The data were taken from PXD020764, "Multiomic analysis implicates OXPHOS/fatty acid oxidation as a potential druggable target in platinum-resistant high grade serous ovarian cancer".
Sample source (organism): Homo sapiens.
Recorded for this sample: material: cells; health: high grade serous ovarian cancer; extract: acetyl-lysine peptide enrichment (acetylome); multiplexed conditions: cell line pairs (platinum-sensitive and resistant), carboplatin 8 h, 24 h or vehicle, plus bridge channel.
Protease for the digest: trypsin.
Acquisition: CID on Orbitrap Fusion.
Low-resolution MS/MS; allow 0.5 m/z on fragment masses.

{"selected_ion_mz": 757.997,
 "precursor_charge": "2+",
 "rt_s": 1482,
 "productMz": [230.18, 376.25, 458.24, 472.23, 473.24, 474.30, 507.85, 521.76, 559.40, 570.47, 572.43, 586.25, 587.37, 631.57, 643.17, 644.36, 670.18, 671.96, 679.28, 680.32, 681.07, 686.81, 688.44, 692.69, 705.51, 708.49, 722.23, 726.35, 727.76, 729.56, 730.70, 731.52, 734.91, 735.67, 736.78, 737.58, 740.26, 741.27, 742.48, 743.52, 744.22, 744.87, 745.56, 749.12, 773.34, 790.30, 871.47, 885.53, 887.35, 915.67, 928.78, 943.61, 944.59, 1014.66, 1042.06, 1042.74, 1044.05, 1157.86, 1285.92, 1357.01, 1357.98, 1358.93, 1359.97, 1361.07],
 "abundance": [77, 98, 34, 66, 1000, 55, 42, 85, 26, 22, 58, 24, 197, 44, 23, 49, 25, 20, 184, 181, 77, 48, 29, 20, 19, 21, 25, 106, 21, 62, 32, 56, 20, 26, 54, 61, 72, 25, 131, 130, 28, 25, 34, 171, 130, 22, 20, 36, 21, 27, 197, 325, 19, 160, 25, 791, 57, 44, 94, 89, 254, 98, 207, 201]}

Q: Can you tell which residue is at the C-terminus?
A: The residue is lysine (K).

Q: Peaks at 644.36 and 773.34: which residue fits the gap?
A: The residue matching the gap of 128.98 is glutamate (E), residue mass 129.04.

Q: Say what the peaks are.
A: 376.25 (y1); 473.24 (y2); 572.43 (y3); 742.48 (y4); 871.47 (y5); 928.78 (y6); 587.37 (b1); 644.36 (b2); 773.34 (b3); 943.61 (b4); 1042.74 (b5); 521.76 (b5^2); 559.40 (a1); 745.56 (a3); 915.67 (a4); 1014.66 (a5); 749.12 (prec-H2O^2); 474.30 (y2 isotope); 944.59 (b4 isotope)

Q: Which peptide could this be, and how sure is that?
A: {"[TMT6plex]-K[TMT6plex]GEK[Acetyl]VPK[TMT6plex]": "near certain"}